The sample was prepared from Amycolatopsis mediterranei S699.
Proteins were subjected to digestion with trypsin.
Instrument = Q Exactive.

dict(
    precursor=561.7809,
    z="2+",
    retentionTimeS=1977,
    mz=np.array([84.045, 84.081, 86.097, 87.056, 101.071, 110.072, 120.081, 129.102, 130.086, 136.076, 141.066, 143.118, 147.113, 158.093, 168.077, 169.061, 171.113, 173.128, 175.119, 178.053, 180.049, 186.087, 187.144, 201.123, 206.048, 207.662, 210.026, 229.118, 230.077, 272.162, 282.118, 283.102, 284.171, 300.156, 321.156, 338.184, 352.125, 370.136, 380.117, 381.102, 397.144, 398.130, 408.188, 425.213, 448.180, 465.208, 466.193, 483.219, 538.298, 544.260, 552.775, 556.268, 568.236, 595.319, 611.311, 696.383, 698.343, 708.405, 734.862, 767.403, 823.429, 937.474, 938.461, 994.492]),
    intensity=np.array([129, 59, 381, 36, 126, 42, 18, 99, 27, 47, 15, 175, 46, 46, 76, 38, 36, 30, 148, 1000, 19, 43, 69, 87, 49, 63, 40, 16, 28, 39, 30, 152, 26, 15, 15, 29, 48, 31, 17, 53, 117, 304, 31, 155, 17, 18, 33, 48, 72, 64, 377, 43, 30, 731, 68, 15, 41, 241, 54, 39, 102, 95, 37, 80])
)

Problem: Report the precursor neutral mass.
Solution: With 1.00728 as the proton mass, (m/z − 1.00728) × 2 = 1121.547 Da.

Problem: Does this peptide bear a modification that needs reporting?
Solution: No modifications to list.

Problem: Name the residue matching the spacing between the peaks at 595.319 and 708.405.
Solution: The gap amounts to 113.086; the matching residue is leucine or isoleucine (L/I) at residue mass 113.084.

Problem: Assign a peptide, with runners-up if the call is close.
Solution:
- QGNDIGLSYR: confident

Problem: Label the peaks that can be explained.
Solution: imm(Q-17) (84.05) | imm(L/I) (86.10) | imm(N) (87.06) | a1 (101.07) | imm(Y) (136.08) | int(IG-28) (143.12) | a2 (158.09) | b2-18 (168.08) | b2-17 (169.06) | int(IG) (171.11) | int(LS-28) (173.13) | y1 (175.12) | b2 (186.09) | int(LS) (201.12) | int(DI) (229.12) | int(ND) (230.08) | b3-18 (282.12) | b3-17 (283.10) | y2-17 (321.16) | y2 (338.18) | b4-18 (397.14) | b4-17 (398.13) | y3-17 (408.19) | y3 (425.21) | y4 (538.30) | prec-18^2 (552.78) | b6-17 (568.24) | y5 (595.32) | b7 (698.34) | y6 (708.41) | y7 (823.43) | y8 (937.47) | y9 (994.49)